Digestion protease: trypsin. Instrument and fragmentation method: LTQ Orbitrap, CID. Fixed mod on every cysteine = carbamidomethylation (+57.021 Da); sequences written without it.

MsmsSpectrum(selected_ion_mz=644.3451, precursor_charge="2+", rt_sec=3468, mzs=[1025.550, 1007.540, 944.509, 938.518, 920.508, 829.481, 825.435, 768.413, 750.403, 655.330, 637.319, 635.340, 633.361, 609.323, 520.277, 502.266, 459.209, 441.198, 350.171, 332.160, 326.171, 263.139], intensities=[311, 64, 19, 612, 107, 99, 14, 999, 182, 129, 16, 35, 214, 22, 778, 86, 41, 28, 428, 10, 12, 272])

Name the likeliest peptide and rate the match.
{"ETIDPVIGLSPF": "high"}

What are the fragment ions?
263.139: y2; 326.171: b3-H2O; 332.160: y3-H2O; 350.171: y3; 441.198: b4-H2O; 459.209: b4; 502.266: y5-H2O; 520.277: y5; 633.361: y6; 635.340: p-H2O^2; 637.319: b6-H2O; 655.330: b6; 750.403: b7-H2O; 768.413: b7; 825.435: b8; 829.481: y8; 920.508: b9-H2O; 938.518: b9; 944.509: y9; 1007.540: b10-H2O; 1025.550: b10